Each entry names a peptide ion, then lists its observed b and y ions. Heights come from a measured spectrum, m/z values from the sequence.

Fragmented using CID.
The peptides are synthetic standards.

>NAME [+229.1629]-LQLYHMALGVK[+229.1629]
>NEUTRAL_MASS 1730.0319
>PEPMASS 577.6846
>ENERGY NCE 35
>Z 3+
m/z | INTENSITY | Annotation
--- | --- | ---
343.254 | 1 | b1
376.276 | 20 | y1
442.763 | 41 | b5^2
471.313 | 2 | b2
475.344 | 13 | y2
492.797 | 4 | y7^2
508.283 | 32 | b6^2
532.366 | 60 | y3
543.802 | 100 | b7^2
584.397 | 3 | b3
600.344 | 43 | b8^2
628.855 | 35 | b9^2
645.450 | 26 | y4
678.389 | 14 | b10^2
716.487 | 27 | y5
747.460 | 16 | b4
847.527 | 8 | y6
884.519 | 5 | b5
//

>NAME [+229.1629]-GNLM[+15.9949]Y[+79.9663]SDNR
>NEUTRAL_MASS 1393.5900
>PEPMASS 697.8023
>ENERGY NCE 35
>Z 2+
m/z | INTENSITY | Annotation
--- | --- | ---
287.192 | 3 | b1
289.162 | 100 | y2
367.629 | 1 | y5^2
401.235 | 9 | b2
404.189 | 3 | y3
491.221 | 5 | y4
514.319 | 10 | b3
554.710 | 2 | y8^2
661.354 | 15 | b4
734.250 | 5 | y5
881.286 | 4 | y6
904.384 | 8 | b5
991.416 | 4 | b6
994.370 | 7 | y7
1106.443 | 95 | b7
1108.413 | 6 | y8
1220.486 | 10 | b8
//

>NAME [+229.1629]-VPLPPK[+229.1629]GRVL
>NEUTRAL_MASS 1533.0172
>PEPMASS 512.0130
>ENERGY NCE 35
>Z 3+
m/z | INTENSITY | Annotation
--- | --- | ---
231.170 | 3 | y2
329.239 | 45 | b1
426.291 | 7 | b2
444.293 | 1 | y4
449.805 | 2 | y6^2
498.332 | 46 | y7^2
539.375 | 21 | b3
545.873 | 7 | b6^2
554.874 | 3 | y8^2
574.384 | 3 | b7^2
603.400 | 100 | y9^2
636.428 | 1 | b4
652.434 | 9 | b8^2
701.969 | 2 | b9^2
898.604 | 3 | y6
995.656 | 8 | y7
//

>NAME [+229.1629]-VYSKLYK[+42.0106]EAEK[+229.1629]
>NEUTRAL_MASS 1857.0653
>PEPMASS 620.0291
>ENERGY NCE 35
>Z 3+
m/z | INTENSITY | Annotation
--- | --- | ---
329.239 | 5 | b1
353.203 | 3 | y4^2
354.218 | 2 | b4^2
376.276 | 65 | y1
410.760 | 9 | b5^2
438.255 | 22 | y5^2
492.302 | 15 | b2
505.318 | 87 | y2
519.787 | 23 | y6^2
576.355 | 97 | y3
577.345 | 91 | b7^2
579.334 | 3 | b3
641.866 | 42 | b8^2
677.384 | 59 | b9^2
683.893 | 3 | y9^2
705.398 | 100 | y4
707.429 | 15 | b4
741.906 | 34 | b10^2
765.424 | 2 | y10^2
820.513 | 22 | b5
875.504 | 53 | y5
983.576 | 19 | b6
1038.567 | 10 | y6
1153.682 | 4 | b7
//